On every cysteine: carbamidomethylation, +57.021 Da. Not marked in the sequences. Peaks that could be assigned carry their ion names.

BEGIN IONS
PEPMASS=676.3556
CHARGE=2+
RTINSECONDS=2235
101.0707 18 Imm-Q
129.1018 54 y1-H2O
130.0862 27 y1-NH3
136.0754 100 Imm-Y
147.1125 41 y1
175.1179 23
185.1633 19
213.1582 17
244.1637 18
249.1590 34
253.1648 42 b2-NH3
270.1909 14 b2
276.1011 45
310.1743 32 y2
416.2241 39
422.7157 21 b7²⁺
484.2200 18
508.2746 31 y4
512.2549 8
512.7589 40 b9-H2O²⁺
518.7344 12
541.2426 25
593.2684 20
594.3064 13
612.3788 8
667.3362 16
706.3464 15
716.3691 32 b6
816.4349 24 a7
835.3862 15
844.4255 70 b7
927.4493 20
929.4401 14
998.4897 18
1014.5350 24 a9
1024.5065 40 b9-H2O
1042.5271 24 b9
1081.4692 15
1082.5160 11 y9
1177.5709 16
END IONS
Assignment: LRPEGYQPTYK
How sure: 0.99
Competing matches: none
PTMs: none; Backbone bonds with an ion: 5 of 10; Organism: Mytilus edulis; Stretches of unproven order: L1-R2, P3-Y6, P8-T9

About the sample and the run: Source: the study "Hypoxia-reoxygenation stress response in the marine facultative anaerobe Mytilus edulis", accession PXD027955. The material is from Mytilus edulis. Sample details: material: digestive gland mitochondria; extract: phosphoprotein enrichment; treatment: hypoxia-reoxygenation (10 min anoxia, 15 min reoxygenation). Proteins were proteolysed with trypsin. Spectra from Q Exactive.